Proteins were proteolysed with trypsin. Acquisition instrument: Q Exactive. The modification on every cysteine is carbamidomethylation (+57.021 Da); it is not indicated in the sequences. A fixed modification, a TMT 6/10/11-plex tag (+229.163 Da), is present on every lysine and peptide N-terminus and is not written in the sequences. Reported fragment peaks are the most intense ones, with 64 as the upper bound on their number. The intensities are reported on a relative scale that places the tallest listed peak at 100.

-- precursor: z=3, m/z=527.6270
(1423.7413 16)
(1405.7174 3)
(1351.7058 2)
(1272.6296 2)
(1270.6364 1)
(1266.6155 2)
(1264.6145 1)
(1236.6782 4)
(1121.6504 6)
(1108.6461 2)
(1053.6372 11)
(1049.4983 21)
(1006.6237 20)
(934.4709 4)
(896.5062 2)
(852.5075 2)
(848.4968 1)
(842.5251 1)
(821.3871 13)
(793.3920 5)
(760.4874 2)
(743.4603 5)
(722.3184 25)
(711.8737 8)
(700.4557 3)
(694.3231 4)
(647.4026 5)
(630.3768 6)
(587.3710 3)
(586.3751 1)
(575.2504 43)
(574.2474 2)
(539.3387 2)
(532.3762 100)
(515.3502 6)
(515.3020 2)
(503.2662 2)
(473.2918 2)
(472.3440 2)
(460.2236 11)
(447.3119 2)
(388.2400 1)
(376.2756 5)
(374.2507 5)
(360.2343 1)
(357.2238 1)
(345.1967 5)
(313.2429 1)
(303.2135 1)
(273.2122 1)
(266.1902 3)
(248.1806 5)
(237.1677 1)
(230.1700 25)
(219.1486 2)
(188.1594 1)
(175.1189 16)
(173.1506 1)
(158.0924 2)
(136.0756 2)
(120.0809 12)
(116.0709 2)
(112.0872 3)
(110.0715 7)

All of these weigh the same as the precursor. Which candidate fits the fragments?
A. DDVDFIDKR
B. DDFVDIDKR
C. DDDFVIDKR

Pick C, DDDFVIDKR. The b and y ions that match come to 11 for A, 11 for B and 14 for C.

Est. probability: 99%
Assigned peaks: 112.0872 [imm(R-NH3)]; 120.0809 [imm(F)]; 158.0924 [y1-NH3]; 175.1189 [y1]; 230.1700 [tag ion]; 345.1967 [b1]; 460.2236 [b2]; 473.2918 [internal-DK]; 515.3502 [y2-NH3]; 532.3762 [y2]; 575.2504 [b3]; 586.3751 [internal-IDK]; 630.3768 [y3-NH3]; 647.4026 [y3]; 694.3231 [a4]; 722.3184 [b4]; 743.4603 [y4-NH3]; 760.4874 [y4]; 793.3920 [a5]; 821.3871 [b5]; 842.5251 [y5-NH3]; 934.4709 [b6]; 1006.6237 [y6]; 1049.4983 [b7]; 1121.6504 [y7]; 1236.6782 [y8]